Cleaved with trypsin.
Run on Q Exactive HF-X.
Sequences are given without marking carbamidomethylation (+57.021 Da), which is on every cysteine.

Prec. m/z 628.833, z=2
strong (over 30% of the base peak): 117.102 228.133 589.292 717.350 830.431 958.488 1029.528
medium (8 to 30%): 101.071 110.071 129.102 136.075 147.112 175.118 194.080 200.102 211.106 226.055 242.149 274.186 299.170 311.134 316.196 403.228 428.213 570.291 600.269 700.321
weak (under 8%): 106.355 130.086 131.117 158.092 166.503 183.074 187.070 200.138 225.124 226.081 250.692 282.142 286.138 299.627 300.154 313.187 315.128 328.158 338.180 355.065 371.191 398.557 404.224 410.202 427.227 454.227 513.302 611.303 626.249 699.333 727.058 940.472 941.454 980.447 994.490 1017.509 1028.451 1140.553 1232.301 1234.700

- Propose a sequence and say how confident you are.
  * VQAQIQGEEVR, 99%

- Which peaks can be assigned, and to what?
  m/z 1029.528: y9
m/z 228.133: b2
m/z 717.350: y6
m/z 830.431: y7
m/z 589.292: y5
m/z 958.488: y8
m/z 175.118: y1
m/z 211.106: b2-NH3
m/z 200.102: int. QA
m/z 299.170: b3
m/z 242.149: int. QI
m/z 274.186: y2
m/z 428.213: int. IQGE
m/z 700.321: y6-NH3
m/z 403.228: y3
m/z 101.071: Imm-Q
m/z 570.291: y10-H2O++
m/z 410.202: b4-NH3
m/z 427.227: b4
m/z 200.138: a2
m/z 699.333: y6-H2O
m/z 1140.553: y10-NH3
m/z 940.472: y8-H2O
m/z 328.158: int. QAQ
m/z 315.128: int. QGE
m/z 313.187: int. AQI
m/z 282.142: b3-NH3
m/z 158.092: y1-NH3
m/z 187.070: int. GE

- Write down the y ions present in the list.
  y1, y2, y3, y5, y6, y7, y8 and y9.